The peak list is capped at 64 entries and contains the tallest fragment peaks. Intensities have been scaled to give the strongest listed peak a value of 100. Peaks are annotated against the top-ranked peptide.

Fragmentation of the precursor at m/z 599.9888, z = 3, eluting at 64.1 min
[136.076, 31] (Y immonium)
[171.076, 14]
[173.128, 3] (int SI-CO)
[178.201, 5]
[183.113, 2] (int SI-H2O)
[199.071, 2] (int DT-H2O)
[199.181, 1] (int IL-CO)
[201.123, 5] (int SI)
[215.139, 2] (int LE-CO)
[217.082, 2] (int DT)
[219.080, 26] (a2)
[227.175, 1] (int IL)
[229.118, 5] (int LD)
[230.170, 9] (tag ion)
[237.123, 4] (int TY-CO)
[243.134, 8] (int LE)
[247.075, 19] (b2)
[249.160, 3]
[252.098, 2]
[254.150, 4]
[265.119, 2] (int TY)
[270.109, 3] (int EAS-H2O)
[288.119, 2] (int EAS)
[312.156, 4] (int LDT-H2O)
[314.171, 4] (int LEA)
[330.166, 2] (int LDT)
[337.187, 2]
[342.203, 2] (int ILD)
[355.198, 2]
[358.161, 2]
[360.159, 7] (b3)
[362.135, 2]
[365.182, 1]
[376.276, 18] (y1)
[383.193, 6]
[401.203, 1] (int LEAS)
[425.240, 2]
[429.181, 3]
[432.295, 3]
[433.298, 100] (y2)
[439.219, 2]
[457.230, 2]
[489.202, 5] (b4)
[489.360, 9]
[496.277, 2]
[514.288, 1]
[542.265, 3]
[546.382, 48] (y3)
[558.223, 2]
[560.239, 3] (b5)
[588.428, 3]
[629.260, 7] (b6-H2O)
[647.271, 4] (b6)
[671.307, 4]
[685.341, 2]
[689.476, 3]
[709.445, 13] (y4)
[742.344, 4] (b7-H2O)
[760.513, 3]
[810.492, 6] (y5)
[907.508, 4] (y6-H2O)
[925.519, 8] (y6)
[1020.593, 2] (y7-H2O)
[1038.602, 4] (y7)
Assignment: DMLEASILDTYLGK[TMT6plex] (confidence 99%)
Intensity explained: 81%
Bonds covered: 12 of 13
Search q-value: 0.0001
Order not shown by the fragments: D1-M2

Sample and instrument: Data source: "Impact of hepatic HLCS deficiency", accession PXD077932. Source species: Mus musculus. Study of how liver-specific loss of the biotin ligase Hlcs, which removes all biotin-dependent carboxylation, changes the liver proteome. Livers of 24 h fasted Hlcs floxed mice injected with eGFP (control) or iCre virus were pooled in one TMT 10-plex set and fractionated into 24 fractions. Sample conditions: run type: fraction series; material: liver; genotype: Hlcs floxed; time: 24 h fasted; tmt mix: eGFP-injected control and iCre-injected Hlcs liver knockout; fraction: 1. Digestion of the proteins employed trypsin. Note that the data were acquired on Orbitrap Fusion Lumos with HCD fragmentation.